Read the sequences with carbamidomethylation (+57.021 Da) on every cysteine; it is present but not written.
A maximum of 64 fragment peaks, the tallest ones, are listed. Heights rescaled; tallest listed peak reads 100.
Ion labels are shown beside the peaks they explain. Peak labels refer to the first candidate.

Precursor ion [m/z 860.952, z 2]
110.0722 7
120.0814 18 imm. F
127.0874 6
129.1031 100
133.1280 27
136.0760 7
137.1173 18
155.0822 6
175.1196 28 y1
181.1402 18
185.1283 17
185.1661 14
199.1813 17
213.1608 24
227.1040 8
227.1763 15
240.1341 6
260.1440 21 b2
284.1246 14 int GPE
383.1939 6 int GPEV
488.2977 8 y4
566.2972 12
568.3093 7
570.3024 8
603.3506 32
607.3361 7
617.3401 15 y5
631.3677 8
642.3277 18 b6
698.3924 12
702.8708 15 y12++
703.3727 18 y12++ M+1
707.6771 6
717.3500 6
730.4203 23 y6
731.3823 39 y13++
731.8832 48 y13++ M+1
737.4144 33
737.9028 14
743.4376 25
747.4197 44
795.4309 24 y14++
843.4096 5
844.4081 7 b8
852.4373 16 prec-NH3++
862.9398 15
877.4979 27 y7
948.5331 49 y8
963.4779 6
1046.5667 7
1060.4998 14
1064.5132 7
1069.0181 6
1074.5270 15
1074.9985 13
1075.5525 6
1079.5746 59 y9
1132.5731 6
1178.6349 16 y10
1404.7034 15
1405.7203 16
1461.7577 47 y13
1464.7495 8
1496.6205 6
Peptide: MKGPEVMAFIEQGKR
P(correct): 0.99
Modified residues: none
Chemical formula: C75H125N21O21S2
Bonds covered: 11 of 14
Taxon: Homo sapiens
Neutral mass: 1719.889 Da

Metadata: The sample derives from Homo sapiens. The protease used was trypsin. Tandem mass spectra were obtained by HCD.